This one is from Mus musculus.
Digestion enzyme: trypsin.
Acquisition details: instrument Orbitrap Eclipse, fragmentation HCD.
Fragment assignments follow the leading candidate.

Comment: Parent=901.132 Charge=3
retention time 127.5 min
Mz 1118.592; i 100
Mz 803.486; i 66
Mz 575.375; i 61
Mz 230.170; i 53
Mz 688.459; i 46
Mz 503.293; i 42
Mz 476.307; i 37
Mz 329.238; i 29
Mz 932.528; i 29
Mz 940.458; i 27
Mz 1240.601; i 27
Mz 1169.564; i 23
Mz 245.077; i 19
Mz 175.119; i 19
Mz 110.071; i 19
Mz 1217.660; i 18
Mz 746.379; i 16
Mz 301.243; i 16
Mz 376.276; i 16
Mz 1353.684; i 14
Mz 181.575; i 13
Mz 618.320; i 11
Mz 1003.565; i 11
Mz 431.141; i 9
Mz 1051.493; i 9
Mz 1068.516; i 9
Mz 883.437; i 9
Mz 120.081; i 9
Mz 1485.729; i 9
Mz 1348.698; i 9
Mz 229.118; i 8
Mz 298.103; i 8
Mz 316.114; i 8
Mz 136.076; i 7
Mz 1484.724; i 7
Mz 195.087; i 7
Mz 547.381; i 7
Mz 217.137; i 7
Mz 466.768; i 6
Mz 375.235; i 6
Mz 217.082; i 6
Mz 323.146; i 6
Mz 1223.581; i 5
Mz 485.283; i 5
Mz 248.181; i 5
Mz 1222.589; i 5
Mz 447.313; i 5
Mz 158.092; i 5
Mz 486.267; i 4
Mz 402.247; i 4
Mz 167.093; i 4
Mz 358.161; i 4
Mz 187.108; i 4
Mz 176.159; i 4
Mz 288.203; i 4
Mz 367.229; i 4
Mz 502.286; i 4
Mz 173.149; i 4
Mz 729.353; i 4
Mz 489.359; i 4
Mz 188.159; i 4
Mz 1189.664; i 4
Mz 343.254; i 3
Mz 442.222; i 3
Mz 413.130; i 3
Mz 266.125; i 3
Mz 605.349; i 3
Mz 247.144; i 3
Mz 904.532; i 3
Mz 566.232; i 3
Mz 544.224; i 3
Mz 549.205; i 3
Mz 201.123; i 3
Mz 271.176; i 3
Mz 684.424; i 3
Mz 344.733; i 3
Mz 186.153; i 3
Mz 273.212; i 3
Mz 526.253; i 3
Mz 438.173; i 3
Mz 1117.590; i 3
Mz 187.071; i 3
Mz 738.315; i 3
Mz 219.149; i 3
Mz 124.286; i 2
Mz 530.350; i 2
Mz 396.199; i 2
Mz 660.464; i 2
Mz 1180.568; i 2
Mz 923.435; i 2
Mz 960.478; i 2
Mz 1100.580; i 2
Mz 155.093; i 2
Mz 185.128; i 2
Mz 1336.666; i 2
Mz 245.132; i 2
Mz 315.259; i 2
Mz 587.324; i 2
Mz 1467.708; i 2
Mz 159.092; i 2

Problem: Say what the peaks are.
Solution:
175.119: y1
288.203: y2
375.235: y3
503.293: y4
618.320: y5
746.379: y6
883.437: y7
442.222: y7++
940.458: y8
1068.516: y9
1169.564: y10
1240.601: y11
1353.684: y12
1484.724: y13
329.238: b1
476.307: b2
575.375: b3
688.459: b4
803.486: b5
932.528: b6
1003.565: b7
1118.592: b8
1217.660: b9
1348.698: b10
158.092: y1-NH3
271.176: y2-NH3
485.283: y4-H2O
486.267: y4-NH3
729.353: y6-NH3
923.435: y8-NH3
1051.493: y9-NH3
526.253: y9-NH3++
1222.589: y11-H2O
1223.581: y11-NH3
1336.666: y12-NH3
1467.708: y13-NH3
1100.580: b8-H2O
301.243: a1
547.381: a3
660.464: a4
904.532: a6
1189.664: a9
167.093: int(GH-CO)
185.128: int(IA)
187.071: int(AD)
195.087: int(GH)
201.123: int(SI)
217.082: int(DE-CO)
217.137: int(MI-CO)
219.149: int(FV-CO)
229.118: int(LD)
245.077: int(DE)
245.132: int(MI)
247.144: int(FV)
266.125: int(HQ)
298.103: int(DEA-H2O)
316.114: int(DEA)
323.146: int(QGH)
358.161: int(LDE)
431.141: int(DEAD)
438.173: int(GHQD)
110.071: Imm-H
120.081: Imm-F
230.170: intact tag
1485.729: y13 iso1

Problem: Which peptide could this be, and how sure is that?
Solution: {"(+229.16)-VFVLDEADVMIATQGHQDQSIR": "high"}

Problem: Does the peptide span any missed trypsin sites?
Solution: None present.